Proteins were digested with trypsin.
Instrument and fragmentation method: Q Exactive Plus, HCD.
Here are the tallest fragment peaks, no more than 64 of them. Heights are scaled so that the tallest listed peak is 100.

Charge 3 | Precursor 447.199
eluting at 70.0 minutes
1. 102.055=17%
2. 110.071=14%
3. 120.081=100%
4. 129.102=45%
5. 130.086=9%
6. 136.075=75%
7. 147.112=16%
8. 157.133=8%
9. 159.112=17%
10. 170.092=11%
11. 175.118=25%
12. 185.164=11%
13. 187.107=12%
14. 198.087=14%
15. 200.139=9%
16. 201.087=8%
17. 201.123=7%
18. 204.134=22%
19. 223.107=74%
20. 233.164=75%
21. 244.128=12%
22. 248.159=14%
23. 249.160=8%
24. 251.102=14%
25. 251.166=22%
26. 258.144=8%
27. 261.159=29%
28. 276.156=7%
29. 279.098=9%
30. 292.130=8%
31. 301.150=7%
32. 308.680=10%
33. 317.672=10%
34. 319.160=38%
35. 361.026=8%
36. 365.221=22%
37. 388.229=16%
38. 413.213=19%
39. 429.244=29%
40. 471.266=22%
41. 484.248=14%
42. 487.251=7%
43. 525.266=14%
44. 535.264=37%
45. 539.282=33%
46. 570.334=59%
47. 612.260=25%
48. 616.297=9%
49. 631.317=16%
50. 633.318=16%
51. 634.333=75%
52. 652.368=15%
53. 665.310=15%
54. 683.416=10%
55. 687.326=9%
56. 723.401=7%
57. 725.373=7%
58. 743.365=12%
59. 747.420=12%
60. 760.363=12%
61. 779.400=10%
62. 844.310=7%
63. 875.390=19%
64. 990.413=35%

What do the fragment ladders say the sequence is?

The 3+ precursor at m/z 447.199 corresponds to a neutral mass of 1338.575 Da.

y series, C-terminal end first, starting from the mass of water plus a proton (19.018):
y1 147.112: +128.094 = K
y2 276.156: +129.044 = E
y3 413.213: +137.057 = H
y4 484.248: +71.035 = A
y5 631.317: +147.069 = F
y6 760.363: +129.046 = E
y7 875.390: +115.027 = D
y8 990.413: +115.023 = D
From the final y ion to the whole peptide (MH+): 349.17 = a gap, left open

Partial sequence: <349.17>DDEFAHEK.

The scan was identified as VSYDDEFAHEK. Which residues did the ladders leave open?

349.17 Da is VSY, whose residues add up to 349.164.
Whole peptide: calculated 1338.573 Da, measured 1338.575.

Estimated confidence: 0.99
Ion assignments:
- 102.055: imm. E
- 110.071: imm. H
- 120.081: imm. F
- 129.102: y1-18
- 130.086: y1-17
- 136.075: imm. Y
- 147.112: y1
- 159.112: a2
- 187.107: b2
- 258.144: y2-18
- 276.156: y2
- 413.213: y3
- 484.248: y4
- 631.317: y5
- 760.363: y6
- 875.390: y7
- 990.413: y8